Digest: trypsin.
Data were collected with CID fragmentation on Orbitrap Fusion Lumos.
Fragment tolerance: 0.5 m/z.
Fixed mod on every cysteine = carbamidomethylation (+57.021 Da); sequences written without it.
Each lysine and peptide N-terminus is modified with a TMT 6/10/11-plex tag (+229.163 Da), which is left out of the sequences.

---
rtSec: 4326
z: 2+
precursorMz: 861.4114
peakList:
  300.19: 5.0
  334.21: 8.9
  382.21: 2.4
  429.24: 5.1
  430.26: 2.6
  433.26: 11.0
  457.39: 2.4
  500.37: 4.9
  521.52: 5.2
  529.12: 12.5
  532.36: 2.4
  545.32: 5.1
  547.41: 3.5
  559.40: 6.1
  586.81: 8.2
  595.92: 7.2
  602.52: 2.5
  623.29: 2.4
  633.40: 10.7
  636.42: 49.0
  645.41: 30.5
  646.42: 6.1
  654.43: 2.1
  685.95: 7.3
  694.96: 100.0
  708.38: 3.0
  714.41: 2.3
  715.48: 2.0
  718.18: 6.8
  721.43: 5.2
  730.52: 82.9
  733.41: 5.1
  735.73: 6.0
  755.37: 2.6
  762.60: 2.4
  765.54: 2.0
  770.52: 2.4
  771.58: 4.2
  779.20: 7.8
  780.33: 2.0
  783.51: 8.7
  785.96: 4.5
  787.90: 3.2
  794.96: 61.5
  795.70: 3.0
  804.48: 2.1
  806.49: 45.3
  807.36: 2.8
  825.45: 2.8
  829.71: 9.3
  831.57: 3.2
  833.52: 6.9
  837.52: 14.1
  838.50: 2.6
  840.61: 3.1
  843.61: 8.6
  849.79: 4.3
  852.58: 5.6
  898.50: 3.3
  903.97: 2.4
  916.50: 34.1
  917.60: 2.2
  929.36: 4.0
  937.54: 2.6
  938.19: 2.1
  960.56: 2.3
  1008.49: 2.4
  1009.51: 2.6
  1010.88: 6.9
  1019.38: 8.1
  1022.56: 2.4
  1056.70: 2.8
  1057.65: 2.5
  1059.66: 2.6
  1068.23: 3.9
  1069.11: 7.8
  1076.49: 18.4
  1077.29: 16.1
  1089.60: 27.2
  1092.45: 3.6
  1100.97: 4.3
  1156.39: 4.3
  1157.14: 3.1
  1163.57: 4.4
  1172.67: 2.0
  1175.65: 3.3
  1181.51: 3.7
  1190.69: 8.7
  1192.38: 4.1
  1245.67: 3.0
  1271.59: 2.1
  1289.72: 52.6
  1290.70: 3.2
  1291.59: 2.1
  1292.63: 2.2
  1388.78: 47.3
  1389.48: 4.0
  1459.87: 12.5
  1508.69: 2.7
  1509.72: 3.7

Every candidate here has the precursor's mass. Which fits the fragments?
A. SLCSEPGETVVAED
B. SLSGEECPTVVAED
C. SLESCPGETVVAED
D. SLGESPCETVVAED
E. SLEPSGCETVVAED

Pick C, SLESCPGETVVAED. Matched fragment ions of the b and y series: 15 for A, 13 for B, 19 for C, 14 for D and 15 for E.

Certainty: 0.99
Identified fragments: y3+ +AED = 334.21 | y4+ +V = 433.26 | y5+ +V = 532.36 | y6+ +T = 633.40 | y9+ +PGE = 916.50 | y10+ +C = 1076.49 | y11+ +S = 1163.57 | y12+ +E = 1292.63 | b3+ +SLE = 559.40 | b5+ +SC = 806.49 | b7+ +PG = 960.56 | b8+ +E = 1089.60 | b9+ +T = 1190.69 | b10+ +V = 1289.72 | b11+ +V = 1388.78 | b12+ +A = 1459.87 | y9-H2O+ = 898.50 | b9-H2O+ = 1172.67 | b5+ iso1 = 807.36 | y9+ iso1 = 917.60 | b10+ iso1 = 1290.70